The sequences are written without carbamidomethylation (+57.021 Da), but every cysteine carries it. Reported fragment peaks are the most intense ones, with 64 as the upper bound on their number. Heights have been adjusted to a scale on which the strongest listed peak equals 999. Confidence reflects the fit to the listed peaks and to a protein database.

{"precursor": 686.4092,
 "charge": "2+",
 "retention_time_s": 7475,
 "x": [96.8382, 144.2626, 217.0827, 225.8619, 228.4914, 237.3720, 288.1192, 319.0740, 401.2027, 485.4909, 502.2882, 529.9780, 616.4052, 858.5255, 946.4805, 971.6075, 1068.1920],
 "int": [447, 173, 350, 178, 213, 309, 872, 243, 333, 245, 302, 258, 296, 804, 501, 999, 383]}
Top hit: TDALLEIAAITLK
Match probability: 90%
Mods: none
Calculated mass: 1370.8021 Da
Error: +1.3 ppm
Share of listed intensity explained: 53%
Backbone bonds with an ion: 5 of 12
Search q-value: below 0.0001
Explained peaks: 217.0827 b2, 288.1192 b3, 401.2027 b4, 616.4052 y6, 858.5255 y8, 971.6075 y9

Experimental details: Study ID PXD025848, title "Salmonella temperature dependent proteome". The sample originates from Salmonella enterica subsp. enterica serovar Typhimurium str. 14028S. Sample conditions: strain: 14028s (NCTC 12023); genotype: wild type; material: whole cell lysate; treatment: growth temperature 20 °C; medium: LB medium. Digestion of the proteins employed trypsin. Instrument of acquisition: Q Exactive.